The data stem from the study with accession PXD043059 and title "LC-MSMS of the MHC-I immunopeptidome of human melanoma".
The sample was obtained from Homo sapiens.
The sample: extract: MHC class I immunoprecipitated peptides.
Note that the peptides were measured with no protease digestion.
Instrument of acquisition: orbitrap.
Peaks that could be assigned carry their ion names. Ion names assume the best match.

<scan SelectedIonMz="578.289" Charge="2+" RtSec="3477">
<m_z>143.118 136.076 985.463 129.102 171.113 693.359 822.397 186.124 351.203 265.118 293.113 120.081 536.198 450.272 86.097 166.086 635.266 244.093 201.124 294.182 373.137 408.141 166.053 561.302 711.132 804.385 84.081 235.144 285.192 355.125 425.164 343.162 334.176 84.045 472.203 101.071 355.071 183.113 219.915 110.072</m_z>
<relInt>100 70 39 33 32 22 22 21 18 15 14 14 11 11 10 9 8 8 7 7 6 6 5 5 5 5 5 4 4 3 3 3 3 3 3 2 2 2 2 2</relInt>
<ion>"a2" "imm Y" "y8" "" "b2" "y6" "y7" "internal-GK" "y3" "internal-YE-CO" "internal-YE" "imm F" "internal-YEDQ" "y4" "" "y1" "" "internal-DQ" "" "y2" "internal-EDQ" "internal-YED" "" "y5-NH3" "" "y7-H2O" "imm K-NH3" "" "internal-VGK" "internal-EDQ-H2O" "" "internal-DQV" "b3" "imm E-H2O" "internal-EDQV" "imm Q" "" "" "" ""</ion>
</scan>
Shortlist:
- AVYEDQVGKF: 99%
Mods: none
Monoisotopic mass: 1154.5608 Da
Source protein: ER membrane protein complex subunit 1 (EMC1, Q8N766)